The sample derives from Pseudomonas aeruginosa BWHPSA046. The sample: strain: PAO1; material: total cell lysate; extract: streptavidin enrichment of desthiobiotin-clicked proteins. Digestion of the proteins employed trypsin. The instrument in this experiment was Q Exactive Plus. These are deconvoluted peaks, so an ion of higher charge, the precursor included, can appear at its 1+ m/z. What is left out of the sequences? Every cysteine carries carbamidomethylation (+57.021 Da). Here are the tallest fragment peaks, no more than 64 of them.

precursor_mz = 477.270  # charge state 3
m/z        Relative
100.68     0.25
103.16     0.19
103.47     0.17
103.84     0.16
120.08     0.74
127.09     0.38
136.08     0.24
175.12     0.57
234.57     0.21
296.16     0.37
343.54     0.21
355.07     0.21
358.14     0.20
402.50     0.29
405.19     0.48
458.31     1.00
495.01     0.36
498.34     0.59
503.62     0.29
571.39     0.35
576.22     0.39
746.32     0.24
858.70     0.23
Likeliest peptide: HM(ox)YQIGLLGLIR (0.90)
PTMs: oxidation on M2
Molecular formula: C65H108N18O16S
Species: Pseudomonas aeruginosa
Observed mass: 1428.788 Da
Order not fixed by the main ion series: H1-Q4, I5-G6, G9-I11
Peaks accounted for: 136.08 is Y immonium, 175.12 is y1, 458.31 is y4, 571.39 is y5, 576.22 is b4, 746.32 is b6